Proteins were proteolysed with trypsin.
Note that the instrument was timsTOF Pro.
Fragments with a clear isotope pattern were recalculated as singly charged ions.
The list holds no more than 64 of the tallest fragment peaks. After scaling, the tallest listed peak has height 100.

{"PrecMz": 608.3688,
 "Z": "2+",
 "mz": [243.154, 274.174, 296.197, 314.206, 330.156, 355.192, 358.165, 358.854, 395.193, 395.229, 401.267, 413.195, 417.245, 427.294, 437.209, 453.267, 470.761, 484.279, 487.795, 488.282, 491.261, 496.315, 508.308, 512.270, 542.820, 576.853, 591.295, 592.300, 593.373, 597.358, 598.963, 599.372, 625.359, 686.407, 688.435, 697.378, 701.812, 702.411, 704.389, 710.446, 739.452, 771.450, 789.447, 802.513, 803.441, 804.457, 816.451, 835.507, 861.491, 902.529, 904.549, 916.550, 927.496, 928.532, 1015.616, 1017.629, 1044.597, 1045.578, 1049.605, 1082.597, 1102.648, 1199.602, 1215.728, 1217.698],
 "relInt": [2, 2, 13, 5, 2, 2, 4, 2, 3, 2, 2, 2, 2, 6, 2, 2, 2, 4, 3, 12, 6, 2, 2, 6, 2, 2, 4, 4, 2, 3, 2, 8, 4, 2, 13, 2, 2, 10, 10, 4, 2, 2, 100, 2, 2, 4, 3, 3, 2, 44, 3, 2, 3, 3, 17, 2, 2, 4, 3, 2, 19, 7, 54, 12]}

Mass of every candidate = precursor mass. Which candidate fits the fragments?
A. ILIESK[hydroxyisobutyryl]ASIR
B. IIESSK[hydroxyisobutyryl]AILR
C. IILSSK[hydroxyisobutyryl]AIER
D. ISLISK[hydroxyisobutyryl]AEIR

Choose D, ISLISK[hydroxyisobutyryl]AEIR. Matched ions (b and y): 2 for A, 2 for B, 7 for C and 12 for D.

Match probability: 0.90
Labelled peaks: 296.197 is b3-H2O, 314.206 is b3, 395.229 is y6 2+, 417.245 is y3, 427.294 is b4, 488.282 is y4, 496.315 is b5-H2O, 508.308 is y8 2+, 542.820 is y9-H2O 2+, 599.372 is prec-H2O 2+, 702.411 is y5, 710.446 is b6-H2O, 789.447 is y6, 902.529 is y7, 928.532 is b8, 1015.616 is y8, 1102.648 is y9, 1215.728 is prec